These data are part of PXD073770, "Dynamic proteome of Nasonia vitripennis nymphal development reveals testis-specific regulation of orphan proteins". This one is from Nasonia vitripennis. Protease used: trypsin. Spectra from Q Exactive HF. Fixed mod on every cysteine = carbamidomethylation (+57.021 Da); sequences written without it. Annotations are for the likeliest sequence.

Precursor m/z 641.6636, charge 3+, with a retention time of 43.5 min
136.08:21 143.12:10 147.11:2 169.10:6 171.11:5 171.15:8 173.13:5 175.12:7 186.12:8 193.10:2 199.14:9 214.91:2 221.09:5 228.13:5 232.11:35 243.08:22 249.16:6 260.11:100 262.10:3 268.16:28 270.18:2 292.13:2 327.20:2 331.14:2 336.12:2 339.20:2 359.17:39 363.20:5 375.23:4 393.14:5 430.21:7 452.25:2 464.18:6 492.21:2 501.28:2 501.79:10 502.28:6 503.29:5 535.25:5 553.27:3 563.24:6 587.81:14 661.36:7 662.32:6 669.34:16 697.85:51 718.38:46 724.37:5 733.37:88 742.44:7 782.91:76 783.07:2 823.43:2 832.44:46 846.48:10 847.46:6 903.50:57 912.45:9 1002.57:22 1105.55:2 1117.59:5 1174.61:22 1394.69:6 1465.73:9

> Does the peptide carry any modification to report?
No, there is none to report.

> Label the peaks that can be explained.
260.11 b2+, 733.37 y15++, 782.91 y16++, 903.50 y9+, 697.85 y14++, 832.44 y17++, 718.38 y7+, 359.17 b3+, 232.11 a2+, 1002.57 y10+, 1174.61 y12+, 136.08 Y immonium, 669.34 y13++, 587.81 y12++, 501.79 y10++, 143.12 VA-CO internal, 846.48 y8+, 912.45 y18++, 1465.73 y15+, 199.14 VV internal, 171.15 VV-CO internal, 186.12 GK internal, 430.21 CVVA internal, 175.12 y1+, 661.36 y6+, 1394.69 y14+, 724.37 y15-H2O++, 221.09 GY internal, 1117.59 y11+, 228.13 VAG internal, 503.29 y4+, 393.14 GYGD internal, 171.11 VA internal, 375.23 y3+, 823.43 y17-H2O++, 327.20 VVAG internal, 452.25 y9++, 270.18 VVA internal, 292.13 AGY internal, 193.10 GY-CO internal, 336.12 YGD internal

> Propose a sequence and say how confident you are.
1) VCVVAGYGDVGKGSAQSLR	confident, 99%